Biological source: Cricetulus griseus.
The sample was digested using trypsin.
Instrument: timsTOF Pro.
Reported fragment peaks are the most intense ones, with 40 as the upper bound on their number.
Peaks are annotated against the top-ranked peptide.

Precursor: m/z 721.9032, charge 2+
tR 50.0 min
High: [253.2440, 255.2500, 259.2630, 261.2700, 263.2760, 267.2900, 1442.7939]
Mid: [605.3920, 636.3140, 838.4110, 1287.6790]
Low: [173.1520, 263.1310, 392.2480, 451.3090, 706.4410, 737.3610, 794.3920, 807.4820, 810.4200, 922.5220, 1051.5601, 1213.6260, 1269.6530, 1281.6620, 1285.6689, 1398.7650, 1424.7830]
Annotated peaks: y3 +PGK[TMTpro] = 605.3920, y4 +T = 706.4410, y5 +T = 807.4820, y6 +D = 922.5220, y7 +E = 1051.5601, b1 +[TMTpro]-S = 392.2480, b3 +ED = 636.3140, b4 +T = 737.3610, b5 +T = 838.4110, a5 = 810.4200, prec = 1442.7939
Hits:
#1 [TMTpro]-SEDTTPGK[TMTpro] (confidence 90%)
Modifications: a TMTpro tag on the N-terminus and a TMTpro tag on K8
Chemical formula: C49[13C]14H105N11[15N]4O22
Precursor error: +0.6 ppm
Bond coverage: 5 of 7
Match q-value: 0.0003
Neutral mass: 1441.792 Da